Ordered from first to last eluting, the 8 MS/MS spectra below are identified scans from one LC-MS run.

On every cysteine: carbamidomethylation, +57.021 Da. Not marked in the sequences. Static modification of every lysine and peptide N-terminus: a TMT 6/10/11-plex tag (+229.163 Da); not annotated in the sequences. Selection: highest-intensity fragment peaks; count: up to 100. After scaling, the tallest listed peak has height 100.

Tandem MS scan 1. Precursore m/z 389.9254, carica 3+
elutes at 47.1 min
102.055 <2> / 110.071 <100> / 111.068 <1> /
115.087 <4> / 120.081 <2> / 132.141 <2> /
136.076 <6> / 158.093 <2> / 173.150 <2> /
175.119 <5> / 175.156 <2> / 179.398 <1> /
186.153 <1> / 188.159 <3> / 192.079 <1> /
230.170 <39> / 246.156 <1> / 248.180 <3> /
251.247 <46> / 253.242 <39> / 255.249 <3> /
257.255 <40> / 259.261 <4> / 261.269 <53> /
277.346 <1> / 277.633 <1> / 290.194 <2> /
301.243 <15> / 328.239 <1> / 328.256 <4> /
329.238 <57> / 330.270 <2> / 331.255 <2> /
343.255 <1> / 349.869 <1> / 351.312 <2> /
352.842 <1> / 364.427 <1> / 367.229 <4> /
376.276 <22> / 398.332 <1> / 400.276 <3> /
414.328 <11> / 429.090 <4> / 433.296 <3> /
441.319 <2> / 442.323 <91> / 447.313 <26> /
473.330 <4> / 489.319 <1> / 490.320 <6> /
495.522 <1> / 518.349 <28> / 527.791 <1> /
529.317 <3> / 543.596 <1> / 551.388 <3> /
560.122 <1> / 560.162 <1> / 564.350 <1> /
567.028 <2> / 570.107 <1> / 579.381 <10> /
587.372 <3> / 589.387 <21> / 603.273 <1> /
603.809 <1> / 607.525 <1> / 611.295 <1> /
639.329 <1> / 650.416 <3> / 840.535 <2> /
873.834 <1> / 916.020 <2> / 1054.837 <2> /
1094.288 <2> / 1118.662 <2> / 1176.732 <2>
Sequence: VHIAAAK (confidence 90%); VIHAAAK (confidence 10%)
Two adjacent residues could be the other way round.
Calculated mass: 1166.7541 Da
Error: +0.2 ppm
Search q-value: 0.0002
Observed mass: 1166.754 Da
Order taken from the database: H2-I3
Assigned peaks for the first candidate:
110.071  imm. H
230.170  cleaved tag
290.194  b3++
301.243  a1
329.238  b1
376.276  y1
447.313  y2
518.349  y3
551.388  a3
579.381  b3
589.387  y4
650.416  b4

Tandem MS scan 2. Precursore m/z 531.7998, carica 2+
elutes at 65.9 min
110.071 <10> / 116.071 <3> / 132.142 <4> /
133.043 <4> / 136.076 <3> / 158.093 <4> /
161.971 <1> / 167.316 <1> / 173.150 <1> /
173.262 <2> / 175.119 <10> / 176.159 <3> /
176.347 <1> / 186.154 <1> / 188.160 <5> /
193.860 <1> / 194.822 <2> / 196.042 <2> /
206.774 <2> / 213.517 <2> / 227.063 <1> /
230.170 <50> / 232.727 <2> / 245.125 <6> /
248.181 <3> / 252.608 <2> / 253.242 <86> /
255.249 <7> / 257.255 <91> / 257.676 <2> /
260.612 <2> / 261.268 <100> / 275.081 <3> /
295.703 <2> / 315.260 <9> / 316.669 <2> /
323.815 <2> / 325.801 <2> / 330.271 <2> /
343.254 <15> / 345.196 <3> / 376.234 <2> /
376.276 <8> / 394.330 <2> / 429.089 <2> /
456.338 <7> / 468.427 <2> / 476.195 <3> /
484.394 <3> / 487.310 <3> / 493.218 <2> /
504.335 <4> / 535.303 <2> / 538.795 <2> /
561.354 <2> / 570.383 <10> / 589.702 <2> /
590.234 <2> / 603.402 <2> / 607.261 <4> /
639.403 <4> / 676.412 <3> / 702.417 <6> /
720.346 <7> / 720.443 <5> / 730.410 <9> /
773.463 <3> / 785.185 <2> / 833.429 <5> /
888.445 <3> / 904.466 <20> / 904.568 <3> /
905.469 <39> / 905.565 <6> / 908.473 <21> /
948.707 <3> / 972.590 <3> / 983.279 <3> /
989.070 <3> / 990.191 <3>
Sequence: LLNCASR (confidence 90%)
Calculated mass: 1061.5855 Da
Error: -0.4 ppm
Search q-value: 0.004
Observed mass: 1061.585 Da
Order taken from the database: A5-S6
Assigned peaks:
133.043  imm. C(cam)
158.093  y1-NH3
175.119  y1
230.170  cleaved tag
245.125  y2-NH3
315.260  a1
343.254  b1
456.338  b2
476.195  y4-NH3
493.218  y4
570.383  b3
590.234  y5-NH3
607.261  y5
702.417  a4
720.346  y6
730.410  b4

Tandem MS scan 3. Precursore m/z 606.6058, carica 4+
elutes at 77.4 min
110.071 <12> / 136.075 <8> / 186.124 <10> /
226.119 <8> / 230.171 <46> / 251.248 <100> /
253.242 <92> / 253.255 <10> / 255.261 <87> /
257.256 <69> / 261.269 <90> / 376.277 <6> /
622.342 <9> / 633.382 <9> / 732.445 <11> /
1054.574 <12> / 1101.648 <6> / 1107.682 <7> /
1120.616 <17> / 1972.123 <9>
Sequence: STFGKPARPQYVQEK (confidence 90%)
Calculated mass: 2422.3941 Da
Error: -0.0 ppm
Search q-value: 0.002
Observed mass: 2422.394 Da
Order taken from the database: S1-G4, K5-R8, P9-Y11, Q13-E14
Assigned peaks:
136.075  imm. Y
230.171  cleaved tag
376.277  y1
622.342  b4
633.382  y3
732.445  y4
1120.616  y7

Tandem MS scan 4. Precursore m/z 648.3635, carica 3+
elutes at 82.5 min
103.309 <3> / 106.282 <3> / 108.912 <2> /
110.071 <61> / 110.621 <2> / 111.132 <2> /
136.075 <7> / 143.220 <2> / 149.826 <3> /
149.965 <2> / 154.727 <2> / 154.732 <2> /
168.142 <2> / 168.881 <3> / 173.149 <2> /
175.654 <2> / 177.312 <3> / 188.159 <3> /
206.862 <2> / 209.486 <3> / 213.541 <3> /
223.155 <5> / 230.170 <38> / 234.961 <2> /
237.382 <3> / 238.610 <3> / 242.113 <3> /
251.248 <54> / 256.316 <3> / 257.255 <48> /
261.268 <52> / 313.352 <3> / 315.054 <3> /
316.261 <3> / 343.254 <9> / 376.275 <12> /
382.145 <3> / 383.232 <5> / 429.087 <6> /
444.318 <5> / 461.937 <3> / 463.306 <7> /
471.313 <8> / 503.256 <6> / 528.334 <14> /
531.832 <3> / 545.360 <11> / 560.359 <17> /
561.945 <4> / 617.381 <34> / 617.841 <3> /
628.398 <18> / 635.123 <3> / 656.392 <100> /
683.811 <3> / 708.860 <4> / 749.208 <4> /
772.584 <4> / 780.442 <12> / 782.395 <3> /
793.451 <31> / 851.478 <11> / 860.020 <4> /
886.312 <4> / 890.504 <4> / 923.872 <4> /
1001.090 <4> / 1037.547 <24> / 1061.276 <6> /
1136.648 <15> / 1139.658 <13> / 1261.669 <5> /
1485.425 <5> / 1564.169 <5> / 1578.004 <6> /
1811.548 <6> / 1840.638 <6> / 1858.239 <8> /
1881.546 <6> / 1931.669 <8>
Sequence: LQGQHIGEAYGPSK (confidence 99%)
Calculated mass: 1942.0678 Da
Error: +0.4 ppm
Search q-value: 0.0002
Observed mass: 1942.069 Da
Order taken from the database: G7-E8
Assigned peaks:
110.071  imm. H
136.075  imm. Y
223.155  y2-H2O++
230.170  cleaved tag
242.113  internal GPS
343.254  b1
376.275  y1
463.306  y2
471.313  b2
528.334  b3
560.359  y3
617.381  y4
628.398  a4
656.392  b4
780.442  y5
793.451  b5
851.478  y6
1037.547  y8

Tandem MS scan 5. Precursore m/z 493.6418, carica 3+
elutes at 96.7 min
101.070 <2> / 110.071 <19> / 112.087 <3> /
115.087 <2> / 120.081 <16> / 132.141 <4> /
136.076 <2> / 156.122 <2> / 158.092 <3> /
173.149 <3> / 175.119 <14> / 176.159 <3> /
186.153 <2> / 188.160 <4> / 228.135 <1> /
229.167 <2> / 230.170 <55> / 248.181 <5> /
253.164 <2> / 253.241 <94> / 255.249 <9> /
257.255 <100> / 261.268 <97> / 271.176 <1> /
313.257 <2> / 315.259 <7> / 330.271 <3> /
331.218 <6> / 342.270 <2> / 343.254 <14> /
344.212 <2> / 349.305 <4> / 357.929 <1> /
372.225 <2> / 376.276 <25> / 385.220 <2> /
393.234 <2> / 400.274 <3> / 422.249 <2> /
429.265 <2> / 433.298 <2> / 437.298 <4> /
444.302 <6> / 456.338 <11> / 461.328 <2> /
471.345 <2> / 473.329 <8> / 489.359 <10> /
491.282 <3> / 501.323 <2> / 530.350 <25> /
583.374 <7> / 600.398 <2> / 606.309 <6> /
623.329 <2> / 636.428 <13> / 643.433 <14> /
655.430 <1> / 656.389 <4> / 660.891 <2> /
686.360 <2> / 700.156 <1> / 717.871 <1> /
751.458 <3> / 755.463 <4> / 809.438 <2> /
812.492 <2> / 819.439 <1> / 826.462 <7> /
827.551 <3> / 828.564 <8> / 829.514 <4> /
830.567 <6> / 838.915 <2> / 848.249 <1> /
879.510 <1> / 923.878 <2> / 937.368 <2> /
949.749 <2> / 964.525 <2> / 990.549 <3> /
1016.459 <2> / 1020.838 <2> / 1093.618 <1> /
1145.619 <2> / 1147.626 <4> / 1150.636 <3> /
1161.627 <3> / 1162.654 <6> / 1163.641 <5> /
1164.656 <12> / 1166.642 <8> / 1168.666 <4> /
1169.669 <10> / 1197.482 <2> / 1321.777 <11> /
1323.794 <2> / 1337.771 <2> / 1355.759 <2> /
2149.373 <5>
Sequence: TLRQDFLK (confidence 90%)
Calculated mass: 1477.9022 Da
Error: +0.9 ppm
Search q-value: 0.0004
Observed mass: 1477.904 Da
Order taken from the database: none
Assigned peaks:
101.070  imm. Q
112.087  imm. R-NH3
120.081  imm. F
230.170  cleaved tag
331.218  b1
376.276  y1
422.249  b5++
444.302  b2
489.359  y2
583.374  b3-NH3
600.398  b3
636.428  y3
751.458  y4
826.462  b5-NH3
879.510  y5
990.549  b6

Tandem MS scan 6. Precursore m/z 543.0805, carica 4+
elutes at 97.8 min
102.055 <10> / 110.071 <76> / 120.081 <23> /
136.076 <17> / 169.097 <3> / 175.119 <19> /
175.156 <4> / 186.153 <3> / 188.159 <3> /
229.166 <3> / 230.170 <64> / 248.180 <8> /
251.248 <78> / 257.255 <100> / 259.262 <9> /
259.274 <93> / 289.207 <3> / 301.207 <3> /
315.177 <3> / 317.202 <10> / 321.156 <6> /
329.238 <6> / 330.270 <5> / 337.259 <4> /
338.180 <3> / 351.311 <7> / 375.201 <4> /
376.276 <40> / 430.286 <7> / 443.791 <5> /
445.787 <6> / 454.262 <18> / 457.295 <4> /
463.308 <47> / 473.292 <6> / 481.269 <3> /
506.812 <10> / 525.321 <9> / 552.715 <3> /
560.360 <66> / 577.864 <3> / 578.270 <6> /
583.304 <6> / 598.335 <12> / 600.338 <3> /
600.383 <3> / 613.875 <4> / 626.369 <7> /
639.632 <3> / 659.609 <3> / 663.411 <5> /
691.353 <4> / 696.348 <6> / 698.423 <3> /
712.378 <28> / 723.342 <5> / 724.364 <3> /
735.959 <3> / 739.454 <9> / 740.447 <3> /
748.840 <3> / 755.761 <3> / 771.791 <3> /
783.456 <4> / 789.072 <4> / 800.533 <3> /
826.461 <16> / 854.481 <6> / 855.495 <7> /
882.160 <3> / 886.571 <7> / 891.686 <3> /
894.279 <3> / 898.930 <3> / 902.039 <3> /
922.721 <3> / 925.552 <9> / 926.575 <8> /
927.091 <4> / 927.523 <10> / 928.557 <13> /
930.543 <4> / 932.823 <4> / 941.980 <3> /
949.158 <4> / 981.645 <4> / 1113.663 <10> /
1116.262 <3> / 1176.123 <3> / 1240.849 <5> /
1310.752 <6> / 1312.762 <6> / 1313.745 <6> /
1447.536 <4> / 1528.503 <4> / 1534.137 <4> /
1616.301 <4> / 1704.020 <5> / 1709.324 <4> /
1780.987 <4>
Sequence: VNKPDTIVFHPSK (confidence 99%)
Calculated mass: 2168.2926 Da
Error: +0.1 ppm
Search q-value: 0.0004
Observed mass: 2168.293 Da
Order taken from the database: N2-K3, P4-D5, F9-H10
Assigned peaks:
110.071  imm. H
120.081  imm. F
230.170  cleaved tag
329.238  b1
376.276  y1
463.308  y2
506.812  b5++
560.360  y3
613.875  b7++
663.411  b8++
800.533  b3
855.495  y11-NH3++
925.552  y6-H2O
1113.663  b6

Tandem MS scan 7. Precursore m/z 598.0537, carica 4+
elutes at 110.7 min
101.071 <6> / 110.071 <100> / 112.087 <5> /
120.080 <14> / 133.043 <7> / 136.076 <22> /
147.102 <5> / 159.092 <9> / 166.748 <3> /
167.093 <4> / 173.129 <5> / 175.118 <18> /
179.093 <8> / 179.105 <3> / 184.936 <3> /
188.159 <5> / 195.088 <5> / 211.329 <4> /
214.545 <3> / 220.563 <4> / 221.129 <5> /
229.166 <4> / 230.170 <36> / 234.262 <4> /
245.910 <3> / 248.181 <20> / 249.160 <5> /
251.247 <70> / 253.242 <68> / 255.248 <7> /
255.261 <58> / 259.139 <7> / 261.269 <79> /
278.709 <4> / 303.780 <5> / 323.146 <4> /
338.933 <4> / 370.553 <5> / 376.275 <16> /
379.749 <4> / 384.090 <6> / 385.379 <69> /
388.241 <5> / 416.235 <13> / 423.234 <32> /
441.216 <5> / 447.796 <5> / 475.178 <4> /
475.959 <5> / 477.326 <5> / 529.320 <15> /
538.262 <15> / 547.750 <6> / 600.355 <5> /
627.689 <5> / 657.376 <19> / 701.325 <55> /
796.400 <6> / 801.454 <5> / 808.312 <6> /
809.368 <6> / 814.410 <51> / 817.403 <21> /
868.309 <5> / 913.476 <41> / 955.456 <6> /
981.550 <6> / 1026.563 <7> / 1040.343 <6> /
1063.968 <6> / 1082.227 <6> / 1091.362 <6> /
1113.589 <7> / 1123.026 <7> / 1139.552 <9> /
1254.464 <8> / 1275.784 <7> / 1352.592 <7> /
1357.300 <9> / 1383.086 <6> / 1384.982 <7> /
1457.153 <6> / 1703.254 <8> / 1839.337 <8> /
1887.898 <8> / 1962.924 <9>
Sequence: GELQCHGAGHSLVLYDFTR (confidence 99%)
Calculated mass: 2388.1848 Da
Error: +0.4 ppm
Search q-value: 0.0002
Observed mass: 2388.186 Da
Order taken from the database: G1-E2, H6-G9, F17-T18
Assigned peaks:
101.071  imm. Q
110.071  imm. H
112.087  imm. R-NH3
120.080  imm. F
133.043  imm. C(cam)
136.076  imm. Y
175.118  y1
230.170  cleaved tag
259.139  y2-NH3
323.146  internal HGAG
388.241  a2
416.235  b2
423.234  y3
529.320  b3
538.262  y4
657.376  b4
701.325  y5
796.400  y6-H2O
814.410  y6
817.403  b5
913.476  y7
1026.563  y8
1113.589  y9
1139.552  b9

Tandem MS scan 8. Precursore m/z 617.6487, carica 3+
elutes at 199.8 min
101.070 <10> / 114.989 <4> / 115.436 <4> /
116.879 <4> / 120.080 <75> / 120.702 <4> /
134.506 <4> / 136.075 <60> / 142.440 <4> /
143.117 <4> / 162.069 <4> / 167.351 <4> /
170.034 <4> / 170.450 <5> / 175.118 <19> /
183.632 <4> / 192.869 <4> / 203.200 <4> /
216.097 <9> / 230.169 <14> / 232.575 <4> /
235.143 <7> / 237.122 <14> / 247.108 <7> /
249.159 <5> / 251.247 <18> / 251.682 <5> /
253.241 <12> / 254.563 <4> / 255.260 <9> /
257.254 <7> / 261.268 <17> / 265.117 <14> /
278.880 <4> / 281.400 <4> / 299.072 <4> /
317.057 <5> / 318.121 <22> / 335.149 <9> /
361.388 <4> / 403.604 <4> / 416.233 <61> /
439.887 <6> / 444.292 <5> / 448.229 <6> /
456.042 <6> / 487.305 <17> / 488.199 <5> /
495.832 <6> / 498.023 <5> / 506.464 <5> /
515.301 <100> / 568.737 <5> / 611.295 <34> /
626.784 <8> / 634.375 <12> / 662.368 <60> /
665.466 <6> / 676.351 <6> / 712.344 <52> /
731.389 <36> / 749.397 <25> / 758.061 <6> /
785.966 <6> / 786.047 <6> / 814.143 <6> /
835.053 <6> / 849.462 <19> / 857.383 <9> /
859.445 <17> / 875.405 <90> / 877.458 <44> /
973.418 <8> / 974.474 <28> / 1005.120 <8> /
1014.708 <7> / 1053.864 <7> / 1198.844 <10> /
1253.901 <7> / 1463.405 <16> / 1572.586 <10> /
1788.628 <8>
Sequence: ADVFSQVYTYLCR (confidence 99%)
Calculated mass: 1849.9236 Da
Error: +0.4 ppm
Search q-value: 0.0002
Observed mass: 1849.924 Da
Order taken from the database: A1-D2
Assigned peaks:
101.070  imm. Q
120.080  imm. F
136.075  imm. Y
175.118  y1
216.097  internal SQ
230.169  cleaved tag
237.122  internal YT-CO
247.108  internal YT-H2O
265.117  internal YT
318.121  y2-NH3
335.149  y2
416.233  b2
448.229  y3
487.305  a3
515.301  b3
611.295  y4
634.375  a4
662.368  b4
712.344  y5
731.389  b5-H2O
749.397  b5
849.462  a6
859.445  b6-H2O
875.405  y6
877.458  b6
974.474  y7

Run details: The sample derives from Mytilus galloprovincialis. Sample details: run type: fraction series; material: gills; mixed conditions: control, solvent control (acetone) and TDCPP 10 µg/L at 7 and 28 days; extract: high pH reversed-phase peptide fraction; fraction: fraction 7. The proteins underwent trypsin digestion. What were the spectra measured on? LTQ Orbitrap Elite.